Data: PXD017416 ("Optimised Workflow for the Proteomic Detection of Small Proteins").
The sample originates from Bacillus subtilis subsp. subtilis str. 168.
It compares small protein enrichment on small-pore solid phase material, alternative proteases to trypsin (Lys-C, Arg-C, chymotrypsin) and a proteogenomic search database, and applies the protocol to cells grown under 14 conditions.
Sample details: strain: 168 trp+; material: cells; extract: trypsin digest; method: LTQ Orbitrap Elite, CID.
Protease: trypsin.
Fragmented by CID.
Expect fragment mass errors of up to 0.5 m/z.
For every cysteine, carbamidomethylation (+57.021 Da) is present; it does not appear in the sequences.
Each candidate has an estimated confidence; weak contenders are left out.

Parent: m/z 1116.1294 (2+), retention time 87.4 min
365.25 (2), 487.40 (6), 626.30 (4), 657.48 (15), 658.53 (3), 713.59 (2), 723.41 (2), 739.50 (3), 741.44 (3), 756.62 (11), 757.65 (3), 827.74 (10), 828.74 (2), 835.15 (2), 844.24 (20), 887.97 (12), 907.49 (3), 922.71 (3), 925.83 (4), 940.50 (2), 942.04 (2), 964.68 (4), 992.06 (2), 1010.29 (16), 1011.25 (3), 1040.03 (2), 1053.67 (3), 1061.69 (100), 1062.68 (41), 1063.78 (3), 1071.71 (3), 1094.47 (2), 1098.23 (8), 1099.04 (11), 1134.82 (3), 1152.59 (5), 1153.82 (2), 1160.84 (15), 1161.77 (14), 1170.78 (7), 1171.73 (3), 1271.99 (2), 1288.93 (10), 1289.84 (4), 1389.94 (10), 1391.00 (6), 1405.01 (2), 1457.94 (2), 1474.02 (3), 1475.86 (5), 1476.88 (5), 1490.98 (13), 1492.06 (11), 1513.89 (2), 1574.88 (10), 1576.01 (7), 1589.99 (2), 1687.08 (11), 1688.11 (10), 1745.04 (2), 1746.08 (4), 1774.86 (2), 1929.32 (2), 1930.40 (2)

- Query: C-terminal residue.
  R, that is, arginine.

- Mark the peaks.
  487.40	y5
657.48	y7
756.62	y8
827.74	y9
964.68	y10
1061.69	y11
1160.84	y12
1288.93	y13
1389.94	y14
1490.98	y15
1589.99	y16
1687.08	y17
844.24	y17^2
887.97	y18^2
1010.29	y21^2
741.44	b8
1071.71	b11
1170.78	b12
1405.01	b14
1475.86	b15
1574.88	b16
1745.04	b18
1929.32	b20
739.50	y8-NH3
1271.99	y13-NH3
1474.02	y15-NH3
723.41	b8-H2O
1053.67	b11-H2O
1457.94	b15-H2O
713.59	a8
658.53	y7 iso1
757.65	y8 iso1
828.74	y9 iso1
1062.68	y11 iso1
1171.73	b12 iso1
1289.84	y13 iso1
1391.00	y14 iso1
1476.88	b15 iso1
1492.06	y15 iso1
1576.01	b16 iso1
1688.11	y17 iso1
1930.40	b20 iso1

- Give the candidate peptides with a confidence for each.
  {"IVTGSSPVTTQVPHAVGIALAGR": "99%"}

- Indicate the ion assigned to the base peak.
  m/z 1061.69 is due to y11, that is, the last 11 residues (PHAVGIALAGR), charge 1+.

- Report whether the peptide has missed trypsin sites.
  No missed sites.

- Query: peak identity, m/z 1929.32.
  The peak at m/z 1929.32 is assigned to b20, which represents the first 20 residues (IVTGSSPVTTQVPHAVGIAL), charge 1+.